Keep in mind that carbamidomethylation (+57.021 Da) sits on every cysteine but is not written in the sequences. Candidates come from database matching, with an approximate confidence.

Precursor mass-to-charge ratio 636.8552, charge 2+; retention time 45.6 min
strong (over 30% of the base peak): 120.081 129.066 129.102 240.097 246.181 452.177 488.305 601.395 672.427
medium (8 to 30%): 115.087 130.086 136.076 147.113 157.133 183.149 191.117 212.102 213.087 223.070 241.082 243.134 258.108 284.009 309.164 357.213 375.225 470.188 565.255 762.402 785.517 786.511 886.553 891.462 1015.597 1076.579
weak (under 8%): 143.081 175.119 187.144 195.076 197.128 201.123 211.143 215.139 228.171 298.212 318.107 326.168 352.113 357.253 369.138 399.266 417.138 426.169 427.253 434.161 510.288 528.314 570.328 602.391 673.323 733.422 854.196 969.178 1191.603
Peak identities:
ion	m/z
y1	147.113
y2	246.181
y3	375.225
y4	488.305
y5	601.395
y6	672.427
y7	785.517
y8	886.553
y9	1015.597
b2	258.108
y1-H2O	129.102
y1-NH3	130.086
y2-H2O	228.171
y3-H2O	357.213
b2-H2O	240.097
b2-NH3	241.082
b3-H2O	369.138
b4-H2O	470.188
int. TL-CO	187.144
int. TL-H2O	197.128
int. TL	215.139
int. LE	243.134
int. LAL	298.212
int. ALLE	427.253
Peptide matches:
1) EQETLALLEVK	confident
Monoisotopic mass: 1271.6973 Da
Protein match: Transmembrane protein 79 (TMEM79, Q9BSE2)
Protein positions: 3-13
Protein's organism: Homo sapiens
Measured neutral mass: 1271.696 Da
Stretches of unproven order: E1-Q2

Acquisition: Organism of origin: Homo sapiens. Note that fragmentation was by HCD.